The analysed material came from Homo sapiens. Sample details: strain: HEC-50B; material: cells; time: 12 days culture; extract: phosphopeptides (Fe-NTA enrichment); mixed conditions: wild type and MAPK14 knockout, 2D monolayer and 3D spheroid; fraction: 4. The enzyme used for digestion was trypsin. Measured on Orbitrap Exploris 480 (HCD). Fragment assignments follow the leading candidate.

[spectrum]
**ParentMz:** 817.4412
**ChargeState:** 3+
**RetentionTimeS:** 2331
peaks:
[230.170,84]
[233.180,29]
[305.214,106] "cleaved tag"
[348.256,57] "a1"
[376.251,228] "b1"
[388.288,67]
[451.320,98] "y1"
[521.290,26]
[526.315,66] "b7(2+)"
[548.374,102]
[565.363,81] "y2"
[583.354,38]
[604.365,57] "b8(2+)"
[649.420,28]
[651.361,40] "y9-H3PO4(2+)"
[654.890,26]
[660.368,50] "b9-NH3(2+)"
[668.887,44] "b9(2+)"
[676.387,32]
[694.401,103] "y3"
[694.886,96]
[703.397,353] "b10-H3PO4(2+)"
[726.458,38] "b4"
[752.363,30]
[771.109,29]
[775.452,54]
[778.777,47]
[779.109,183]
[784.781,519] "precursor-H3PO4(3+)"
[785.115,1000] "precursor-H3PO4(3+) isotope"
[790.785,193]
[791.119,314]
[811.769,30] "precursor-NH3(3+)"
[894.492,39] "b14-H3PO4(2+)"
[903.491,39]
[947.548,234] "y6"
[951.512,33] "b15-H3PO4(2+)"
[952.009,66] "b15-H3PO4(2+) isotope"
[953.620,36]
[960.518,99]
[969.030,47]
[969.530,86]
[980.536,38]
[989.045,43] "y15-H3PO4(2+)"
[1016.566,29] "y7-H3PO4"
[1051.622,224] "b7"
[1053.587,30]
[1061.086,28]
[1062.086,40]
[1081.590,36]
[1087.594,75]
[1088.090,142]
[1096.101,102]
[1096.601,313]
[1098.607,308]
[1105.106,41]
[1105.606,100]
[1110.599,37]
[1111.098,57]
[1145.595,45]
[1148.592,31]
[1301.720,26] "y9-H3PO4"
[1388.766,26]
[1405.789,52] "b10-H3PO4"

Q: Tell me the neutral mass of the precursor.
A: Mass (neutral) 2449.302 Da, computed as (m/z − 1.00728) × 3.

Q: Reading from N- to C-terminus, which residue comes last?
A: The residue is lysine (K).

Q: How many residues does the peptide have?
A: 16 residues long.

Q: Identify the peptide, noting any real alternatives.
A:
1. [TMTpro]-APPRPLDRES[Phospho]PGVENK[TMTpro]	99%